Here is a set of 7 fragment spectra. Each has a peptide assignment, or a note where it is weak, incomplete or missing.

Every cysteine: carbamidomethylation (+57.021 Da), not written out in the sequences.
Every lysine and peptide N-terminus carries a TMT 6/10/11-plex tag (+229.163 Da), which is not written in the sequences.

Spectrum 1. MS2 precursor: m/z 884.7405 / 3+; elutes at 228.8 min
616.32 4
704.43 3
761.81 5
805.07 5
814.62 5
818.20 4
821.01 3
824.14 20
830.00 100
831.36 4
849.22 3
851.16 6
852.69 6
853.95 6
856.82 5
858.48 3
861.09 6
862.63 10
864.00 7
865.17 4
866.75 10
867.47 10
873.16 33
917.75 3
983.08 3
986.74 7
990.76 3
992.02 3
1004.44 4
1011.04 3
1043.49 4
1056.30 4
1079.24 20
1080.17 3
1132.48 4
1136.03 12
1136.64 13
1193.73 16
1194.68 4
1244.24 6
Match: VLSDDEEDVDFDIIHNANDTF
Reliability: very likely, 90%
Precursor error: -3.1 ppm
Backbone bonds with an ion: 6 of 20
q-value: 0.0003
Order not shown by the fragments: V1-D8, V9-N16
Annotation: {"1132.48": "b8", "1043.49": "b16 2+", "1079.24": "b17 2+", "1136.03": "b18 2+", "1193.73": "b19 2+", "1244.24": "b20 2+"}

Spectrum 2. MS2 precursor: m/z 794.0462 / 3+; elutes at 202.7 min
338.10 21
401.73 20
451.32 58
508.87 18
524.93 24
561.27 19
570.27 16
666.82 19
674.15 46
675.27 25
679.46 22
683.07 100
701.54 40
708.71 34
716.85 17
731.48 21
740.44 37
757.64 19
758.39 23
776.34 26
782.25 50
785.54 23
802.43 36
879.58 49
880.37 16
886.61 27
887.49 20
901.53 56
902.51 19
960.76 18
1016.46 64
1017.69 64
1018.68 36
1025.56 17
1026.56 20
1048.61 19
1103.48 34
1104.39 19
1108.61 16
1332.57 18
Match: SPFLQVFNN(deam)SPDESSYYR
Reliability: toss-up, 60%
Could also be: SPFLQVFN(deam)NSPDESSYYR (long shot, 35%)
Too few site-determining ions to place the modification firmly.
Annotation, taking the likeliest candidate: {"338.10": "y2", "675.27": "y5", "1016.46": "y8", "508.87": "y8 2+", "1332.57": "y11", "666.82": "y11 2+", "740.44": "y12 2+", "561.27": "b3", "802.43": "b5", "401.73": "b5 2+", "901.53": "b6", "451.32": "b6 2+", "1048.61": "b7", "524.93": "b7 2+", "683.07": "b10 2+", "570.27": "y4-H2O", "731.48": "b11 2+ or y12-H2O 2+", "1103.48": "y9 or b17 2+", "902.51": "b6 M+1"}

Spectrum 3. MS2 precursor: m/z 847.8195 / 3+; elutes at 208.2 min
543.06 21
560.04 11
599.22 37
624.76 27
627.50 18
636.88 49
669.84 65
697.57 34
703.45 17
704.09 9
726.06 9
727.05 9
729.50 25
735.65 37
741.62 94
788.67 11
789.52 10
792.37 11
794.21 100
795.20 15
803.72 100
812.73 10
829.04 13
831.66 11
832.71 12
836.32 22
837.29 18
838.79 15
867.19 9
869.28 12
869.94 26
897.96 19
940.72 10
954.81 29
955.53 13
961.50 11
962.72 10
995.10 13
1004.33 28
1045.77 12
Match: no reliable match

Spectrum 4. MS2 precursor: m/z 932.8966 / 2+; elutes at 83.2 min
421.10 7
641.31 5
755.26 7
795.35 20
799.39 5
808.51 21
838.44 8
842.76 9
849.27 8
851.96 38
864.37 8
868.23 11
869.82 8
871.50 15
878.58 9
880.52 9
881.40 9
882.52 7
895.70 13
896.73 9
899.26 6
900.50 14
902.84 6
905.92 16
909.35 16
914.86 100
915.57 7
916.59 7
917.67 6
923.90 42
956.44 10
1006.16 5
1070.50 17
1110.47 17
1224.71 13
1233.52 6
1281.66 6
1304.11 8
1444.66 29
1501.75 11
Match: GGSGGSYGGGGSGGGYGGGSGS
Reliability: near certain, 99%
Precursor error: -1.9 ppm
Backbone bonds with an ion: 9 of 21
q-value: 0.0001
Order not shown by the fragments: G1-S6, G11-S12, G18-S22
Annotation: {"421.10": "y6", "641.31": "y8", "755.26": "y10", "899.26": "y12", "956.44": "y13", "1070.50": "y15", "1233.52": "y16", "795.35": "b7", "909.35": "b9", "1110.47": "b12", "1224.71": "b14", "1281.66": "b15", "1444.66": "b16", "1501.75": "b17", "923.90": "p-H2O 2+"}

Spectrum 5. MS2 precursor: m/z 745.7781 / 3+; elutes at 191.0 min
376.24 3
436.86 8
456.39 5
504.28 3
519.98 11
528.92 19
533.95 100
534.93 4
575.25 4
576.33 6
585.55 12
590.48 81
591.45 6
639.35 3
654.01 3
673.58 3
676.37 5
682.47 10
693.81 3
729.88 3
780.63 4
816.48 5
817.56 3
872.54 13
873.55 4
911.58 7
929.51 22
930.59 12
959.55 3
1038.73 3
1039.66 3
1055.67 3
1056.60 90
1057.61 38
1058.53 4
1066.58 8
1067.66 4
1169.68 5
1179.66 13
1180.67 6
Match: LQMITIHLPSPVTAQK
Reliability: near certain, 99%
Precursor error: -4.5 ppm
Backbone bonds with an ion: 10 of 15
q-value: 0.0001
Order not shown by the fragments: L1-T5, P11-V12
Annotation: {"376.24": "y1", "504.28": "y2", "575.25": "y3", "676.37": "y4", "872.54": "y6", "436.86": "y6 2+", "959.55": "y7", "1056.60": "y8", "528.92": "y8 2+", "1169.68": "y9", "585.55": "y9 2+", "654.01": "y10 2+", "816.48": "b5", "929.51": "b6", "1066.58": "b7", "533.95": "b7 2+", "1179.66": "b8", "590.48": "b8 2+", "682.47": "b10 2+", "780.63": "b12 2+", "519.98": "y8-H2O 2+", "576.33": "y9-H2O 2+", "911.58": "b6-H2O", "873.55": "y6 M+1", "1057.61": "y8 M+1", "1067.66": "b7 M+1", "1180.67": "b8 M+1"}

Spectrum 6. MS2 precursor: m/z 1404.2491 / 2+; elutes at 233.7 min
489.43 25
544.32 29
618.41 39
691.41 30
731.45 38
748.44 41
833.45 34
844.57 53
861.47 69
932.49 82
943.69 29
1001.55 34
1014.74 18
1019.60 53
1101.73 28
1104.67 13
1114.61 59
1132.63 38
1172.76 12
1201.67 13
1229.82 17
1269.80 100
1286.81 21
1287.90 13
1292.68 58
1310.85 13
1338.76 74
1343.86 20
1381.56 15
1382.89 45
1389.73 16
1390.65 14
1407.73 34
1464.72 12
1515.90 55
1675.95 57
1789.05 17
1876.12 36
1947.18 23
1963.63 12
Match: QGEFGLASICN(deam)GGGGASAVLIEKL
Reliability: near certain, 98%
Precursor error: -3.7 ppm
Backbone bonds with an ion: 20 of 23
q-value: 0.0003
Order not shown by the fragments: Q1-E3
Annotation: {"489.43": "y2", "618.41": "y3", "844.57": "y5", "943.69": "y6", "1014.74": "y7", "1101.73": "y8", "1172.76": "y9", "1229.82": "y10", "1286.81": "y11", "1343.86": "y12", "1515.90": "y14", "1675.95": "y15", "1789.05": "y16", "1876.12": "y17", "1947.18": "y18", "544.32": "b3", "691.41": "b4", "748.44": "b5", "861.47": "b6", "932.49": "b7", "1019.60": "b8", "1132.63": "b9", "1292.68": "b10", "1407.73": "b11", "1464.72": "b12", "1338.76": "b23 2+", "1269.80": "y11-NH3", "1001.55": "b8-H2O", "1114.61": "b9-H2O", "1389.73": "b11-H2O", "1104.67": "a9", "731.45": "y4 or b5-NH3", "1287.90": "y11 M+1"}

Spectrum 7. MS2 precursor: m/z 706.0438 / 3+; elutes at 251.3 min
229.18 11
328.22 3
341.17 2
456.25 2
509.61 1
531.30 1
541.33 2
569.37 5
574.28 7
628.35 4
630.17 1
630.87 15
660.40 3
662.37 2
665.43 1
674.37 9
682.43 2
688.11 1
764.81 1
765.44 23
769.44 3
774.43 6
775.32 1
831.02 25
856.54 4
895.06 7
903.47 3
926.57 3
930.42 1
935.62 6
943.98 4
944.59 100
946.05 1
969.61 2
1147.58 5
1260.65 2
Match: TSIEDQDELSSLLQVPL
Reliability: very likely, 90%
Precursor error: -2.6 ppm
Backbone bonds with an ion: 11 of 16
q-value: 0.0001
Order not shown by the fragments: T1-I3, D5-Q6, D7-E8, P16-L17
Annotation: {"229.18": "y2", "328.22": "y3", "456.25": "y4", "569.37": "y5", "682.43": "y6", "769.44": "y7", "856.54": "y8", "969.61": "y9", "531.30": "b3", "660.40": "b4", "903.47": "b6", "1147.58": "b8", "574.28": "b8 2+", "1260.65": "b9", "630.87": "b9 2+", "674.37": "b10 2+", "774.43": "b12 2+", "831.02": "b13 2+", "895.06": "b14 2+", "944.59": "b15 2+", "765.44": "b12-H2O 2+", "935.62": "b15-H2O 2+"}

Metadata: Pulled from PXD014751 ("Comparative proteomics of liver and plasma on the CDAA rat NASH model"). Source species: Rattus norvegicus. Recorded for this sample: strain: Han Wistar (RjHan:WI); time: 12 weeks on diet; diet: CDAA and CSAA animals mixed in one TMT plex. Digestion protease: trypsin. Instrument used: Orbitrap Fusion Lumos. Fragmentation used: CID. The fragment scans are low resolution (about ±0.5 m/z).